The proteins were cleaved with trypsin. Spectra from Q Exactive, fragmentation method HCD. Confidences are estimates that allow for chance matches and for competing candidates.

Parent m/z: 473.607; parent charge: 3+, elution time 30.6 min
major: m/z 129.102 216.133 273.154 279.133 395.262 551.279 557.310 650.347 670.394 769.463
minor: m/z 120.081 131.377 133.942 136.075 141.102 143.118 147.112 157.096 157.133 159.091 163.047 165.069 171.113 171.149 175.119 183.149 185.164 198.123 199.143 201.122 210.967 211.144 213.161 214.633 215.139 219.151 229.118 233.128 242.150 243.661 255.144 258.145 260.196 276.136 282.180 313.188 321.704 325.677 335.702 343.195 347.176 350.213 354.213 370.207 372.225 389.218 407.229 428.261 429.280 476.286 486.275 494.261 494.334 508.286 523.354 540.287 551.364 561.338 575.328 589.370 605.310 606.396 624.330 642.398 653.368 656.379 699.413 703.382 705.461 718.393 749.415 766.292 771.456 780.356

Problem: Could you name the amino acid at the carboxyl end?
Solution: Y, tyrosine.

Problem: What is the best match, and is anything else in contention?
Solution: M(ox)KPLALVVGSKPY
Confidence in the match: 95%
Alternative assignments: none in contention

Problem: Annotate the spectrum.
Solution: 129.10 = internal VG-CO; 670.39 = b_6; 551.28 = y_5; 279.13 = y_2; 650.35 = y_6; 557.31 = b_5; 769.46 = b_7; 216.13 = internal SK; 273.15 = internal GSK; 395.26 = internal PLAL; 372.23 = internal VGSK; 136.08 = imm. Y; 198.12 = internal SK-H2O; 282.18 = internal PLA; 171.15 = internal VV-CO; 749.42 = y_7; 255.14 = internal GSK-H2O; 606.40 = b_6-CH4SO; 407.23 = y_3; 494.33 = internal PLALV; 494.26 = y_4; 185.16 = internal LV-CO; 325.68 = y_6++; 653.37 = b_6-NH3; 705.46 = b_7-CH4SO; 199.14 = internal VV; 642.40 = a_6; 540.29 = b_5-NH3; 343.20 = internal VVGS; 276.14 = b_2; 313.19 = internal SKP; 335.70 = b_6++; 211.14 = internal PL; 183.15 = internal PL-CO; 389.22 = y_3-H2O; 370.21 = internal GSKP; 486.28 = b_4; 157.10 = internal VG; 213.16 = internal LV

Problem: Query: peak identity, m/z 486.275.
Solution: The peak at m/z 486.275 belongs to b_4, i.e. the first 4 residues (MKPL), charge 1+.

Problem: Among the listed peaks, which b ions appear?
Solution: b2, b4, b5, b6 and b7.

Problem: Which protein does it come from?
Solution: Peptidyl-prolyl cis-trans isomerase FKBP17-2, chloroplastic (FKBP17-2, Q9LDY5), residues 171 to 183.